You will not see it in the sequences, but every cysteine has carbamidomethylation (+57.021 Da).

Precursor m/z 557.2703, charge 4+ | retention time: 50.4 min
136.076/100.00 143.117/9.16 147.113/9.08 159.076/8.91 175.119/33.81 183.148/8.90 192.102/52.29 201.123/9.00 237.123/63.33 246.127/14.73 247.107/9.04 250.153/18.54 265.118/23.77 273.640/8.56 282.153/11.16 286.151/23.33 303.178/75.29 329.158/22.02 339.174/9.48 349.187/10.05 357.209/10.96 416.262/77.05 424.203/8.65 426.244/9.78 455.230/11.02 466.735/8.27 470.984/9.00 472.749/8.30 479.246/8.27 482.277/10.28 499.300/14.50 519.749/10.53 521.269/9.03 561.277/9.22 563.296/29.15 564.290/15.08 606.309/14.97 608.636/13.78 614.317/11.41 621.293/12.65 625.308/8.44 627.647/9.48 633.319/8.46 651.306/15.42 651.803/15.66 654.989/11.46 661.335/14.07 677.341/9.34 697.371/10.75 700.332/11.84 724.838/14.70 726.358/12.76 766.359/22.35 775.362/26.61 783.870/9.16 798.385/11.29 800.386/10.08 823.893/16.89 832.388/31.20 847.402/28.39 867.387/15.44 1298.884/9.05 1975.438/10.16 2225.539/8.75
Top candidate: YTGPM[Oxidation]KPIHMEFTNM[Oxidation]LQR
Estimated confidence: 0.75
Alternatives: YTGPMKPIHM[Oxidation]EFTNM[Oxidation]LQR 0.25
Protein match: Extracellular sulfatase Sulf-2 (Sulf2, Q8CFG0) | Residues: 264-281
Ion assignments (top candidate):
| m/z | ion |
|---|---|
| 136.08 | immonium Y |
| 159.08 | TG internal |
| 175.12 | y1 |
| 237.12 | a2 |
| 247.11 | b2-H2O |
| 250.15 | y4-CH4SO++ |
| 265.12 | b2 |
| 273.64 | y4-NH3++ |
| 282.15 | y4++ |
| 286.15 | y2-NH3 |
| 303.18 | y2 |
| 339.17 | y5++ |
| 416.26 | y3 |
| 479.25 | PIHM internal |
| 499.30 | y4-CH4SO |
| 521.27 | b9++ |
| 563.30 | y4 |
| 651.31 | b11++ |
| 651.80 | b11++ isotope |
| 677.34 | y5 |
| 724.84 | b12++ |
| 766.36 | b13-H2O++ |
| 775.36 | b13++ |
| 832.39 | b14++ |

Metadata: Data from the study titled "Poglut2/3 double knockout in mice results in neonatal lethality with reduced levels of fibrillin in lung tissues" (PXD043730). The analysed material came from Mus musculus. The protein sample was treated with trypsin for digestion. The instrument in this experiment was Q Exactive; ions were fragmented by HCD.